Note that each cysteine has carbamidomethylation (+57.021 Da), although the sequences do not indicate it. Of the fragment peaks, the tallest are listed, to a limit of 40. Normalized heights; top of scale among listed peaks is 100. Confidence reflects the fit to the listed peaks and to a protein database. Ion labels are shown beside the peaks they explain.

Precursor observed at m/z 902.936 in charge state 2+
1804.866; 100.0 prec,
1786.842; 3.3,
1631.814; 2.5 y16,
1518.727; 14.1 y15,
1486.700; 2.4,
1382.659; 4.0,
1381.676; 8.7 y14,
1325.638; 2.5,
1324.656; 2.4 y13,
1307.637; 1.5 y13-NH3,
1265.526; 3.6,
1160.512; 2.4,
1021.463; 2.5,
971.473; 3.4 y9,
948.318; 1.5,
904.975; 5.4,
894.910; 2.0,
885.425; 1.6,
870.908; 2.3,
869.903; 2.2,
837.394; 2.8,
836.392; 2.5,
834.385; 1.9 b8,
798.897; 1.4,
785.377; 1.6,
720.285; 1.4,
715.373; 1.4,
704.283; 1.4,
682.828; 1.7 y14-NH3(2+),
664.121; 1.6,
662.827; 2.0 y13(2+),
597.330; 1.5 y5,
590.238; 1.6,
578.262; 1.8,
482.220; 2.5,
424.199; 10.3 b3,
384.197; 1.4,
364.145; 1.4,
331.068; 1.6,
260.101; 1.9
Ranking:
#1 (+26.02)-M(+15.99)LHGPGQAGETSPVPER - uncertain

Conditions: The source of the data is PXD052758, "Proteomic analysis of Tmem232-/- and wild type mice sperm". The origin of the sample is Mus musculus. The sample: material: sperm from caudal epididymis; time: 8 weeks old; multiplexed genotypes: Tmem232 knockout and wild type. Enzymatic digestion was performed using trypsin. Measured on timsTOF Pro. Charge deconvolution was applied to those fragments whose charge was readable.